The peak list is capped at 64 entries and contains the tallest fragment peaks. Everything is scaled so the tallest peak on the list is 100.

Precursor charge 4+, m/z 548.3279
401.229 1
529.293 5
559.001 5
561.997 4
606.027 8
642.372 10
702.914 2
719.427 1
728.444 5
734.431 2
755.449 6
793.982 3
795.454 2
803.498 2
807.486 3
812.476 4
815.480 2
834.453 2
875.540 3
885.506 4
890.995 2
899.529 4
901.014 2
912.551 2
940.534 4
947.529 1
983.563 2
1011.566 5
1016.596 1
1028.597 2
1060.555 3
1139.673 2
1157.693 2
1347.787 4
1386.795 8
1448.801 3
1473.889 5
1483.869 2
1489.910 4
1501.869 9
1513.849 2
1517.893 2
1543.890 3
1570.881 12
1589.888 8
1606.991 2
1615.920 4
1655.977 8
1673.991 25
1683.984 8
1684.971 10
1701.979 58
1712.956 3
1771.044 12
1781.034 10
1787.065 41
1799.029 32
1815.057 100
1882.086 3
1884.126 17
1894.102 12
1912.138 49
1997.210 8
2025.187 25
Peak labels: 401.229 b3, 529.293 b4, 642.372 b5, 755.449 b6, 812.476 b7, 940.534 b8, 1011.566 b9, 1139.673 b10, 702.914 b12 2+, 1501.869 b13, 1701.979 b15, 1815.057 b16, 1912.138 b17, 2025.187 b18, 795.454 b7-NH3, 1386.795 b12-H2O, 1483.869 b13-H2O, 1570.881 b14-H2O, 1683.984 b15-H2O, 1684.971 b15-NH3, 899.529 b16-NH3 2+, 1894.102 b17-H2O, 1673.991 a15, 1787.065 a16, 1884.126 a17, 1997.210 a18
Match: MLRQILGQAKKHPSLIPLF
Confidence: almost certain
Modifications: none
Formula: C102H172N28O23S
Precursor error: -2.1 ppm
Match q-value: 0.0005
Protein match: Cytochrome c oxidase subunit NDUFA4 (Ndufa4, Q62425)
Taxon: Mus musculus

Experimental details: The biological material was derived from Mus musculus. Enzyme: none (no digestion step). Data acquired on timsTOF Pro.